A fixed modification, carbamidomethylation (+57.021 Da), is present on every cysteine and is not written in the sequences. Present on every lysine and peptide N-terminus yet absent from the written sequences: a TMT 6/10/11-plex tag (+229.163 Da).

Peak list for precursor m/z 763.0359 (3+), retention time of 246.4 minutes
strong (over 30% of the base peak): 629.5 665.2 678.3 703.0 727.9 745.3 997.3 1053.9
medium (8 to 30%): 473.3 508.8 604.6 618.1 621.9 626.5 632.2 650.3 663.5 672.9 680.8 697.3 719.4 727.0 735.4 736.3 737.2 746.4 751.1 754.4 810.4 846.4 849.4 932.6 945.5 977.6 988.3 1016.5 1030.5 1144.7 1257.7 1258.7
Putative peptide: EVMQEVAQLSQFDEELY (probable)
Modifications: only the fixed ones; Molecular formula: C98[13C]4H156N21[15N]O35S; Cleavages seen: 10 of 16; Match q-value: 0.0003; From protein: Serine--tRNA ligase, cytoplasmic (Sars1, Q6P799); Specificity: one end was not made by the enzyme
Fragment ions:
- 629.5: b9++
- 650.3: y5-H2O
- 672.9: b10++
- 727.9: b11-H2O++
- 810.4: b12++
- 846.4: b5
- 932.6: b14++
- 945.5: b6
- 988.3: b15-H2O++
- 997.3: b15++
- 1016.5: b7
- 1030.5: y8
- 1053.9: b16++
- 1144.7: b8
- 1257.7: b9
- 1258.7: b9 isotope

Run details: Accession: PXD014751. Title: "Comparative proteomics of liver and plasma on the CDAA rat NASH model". The biological source of the sample is Rattus norvegicus. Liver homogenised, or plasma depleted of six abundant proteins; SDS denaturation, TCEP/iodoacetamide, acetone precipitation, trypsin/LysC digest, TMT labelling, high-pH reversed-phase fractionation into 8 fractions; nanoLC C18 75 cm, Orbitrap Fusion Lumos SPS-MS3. Sample conditions: strain: Han Wistar (RjHan:WI); time: 12 weeks on diet; diet: CDAA and CSAA animals mixed in one TMT plex. Protease: trypsin. Run on Orbitrap Fusion Lumos, fragmented with CID. Fragment masses are of low resolution, good to about 0.5 m/z.